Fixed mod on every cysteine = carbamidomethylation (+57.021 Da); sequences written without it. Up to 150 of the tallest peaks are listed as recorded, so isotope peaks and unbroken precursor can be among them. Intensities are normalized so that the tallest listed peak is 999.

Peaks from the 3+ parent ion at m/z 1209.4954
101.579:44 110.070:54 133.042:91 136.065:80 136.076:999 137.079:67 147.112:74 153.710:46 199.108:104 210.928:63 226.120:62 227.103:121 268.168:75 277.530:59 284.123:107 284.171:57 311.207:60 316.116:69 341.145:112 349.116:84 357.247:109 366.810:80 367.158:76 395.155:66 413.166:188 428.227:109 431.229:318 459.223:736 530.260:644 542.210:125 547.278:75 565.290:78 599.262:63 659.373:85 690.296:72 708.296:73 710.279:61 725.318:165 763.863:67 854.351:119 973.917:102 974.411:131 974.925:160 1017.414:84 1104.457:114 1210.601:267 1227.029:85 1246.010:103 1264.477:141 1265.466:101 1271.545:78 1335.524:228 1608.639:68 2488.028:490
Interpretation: [Gln->pyro-Glu]-QALYACSTCTPEGEEPAGICLACSYECHGSHK
How sure: 99%
Modifications: cyclisation to pyroglutamate on the N-terminus
Formula: C149H224N42O54S5
Precursor mass error: -0.9 ppm
Matched intensity: 76%
Bond coverage: 16 of 31
Ions assigned: immonium Y at 136.076, b4 at 459.223, b5 at 530.260, y22 at 2488.028, a4 at 431.229, y11 at 1335.524, PEGE internal at 413.166, y6 at 725.318, y10 at 1264.477, y17^2 isotope at 974.411, PEGEE internal at 542.210, PE internal at 227.103, y7 at 854.351, y9 at 1104.457, y4 at 428.227, PEG internal at 284.123, TP internal at 199.108, y17^2 at 973.917, immonium C(cam) at 133.042, CST internal at 349.116, y8 at 1017.414, y5 at 565.290, a3 at 268.168, y5-H2O at 547.278, y1 at 147.112, y6-NH3 at 708.296, b6 at 690.296, EGE internal at 316.116, y13 at 1608.639, immonium Y isotope at 137.079, PAG internal at 226.120, y2 at 284.171, immonium H at 110.070

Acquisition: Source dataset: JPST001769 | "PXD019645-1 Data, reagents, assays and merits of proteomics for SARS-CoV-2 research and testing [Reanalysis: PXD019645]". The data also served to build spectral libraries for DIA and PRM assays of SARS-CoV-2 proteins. For digestion, trypsin was used. Instrument = Orbitrap Fusion Lumos.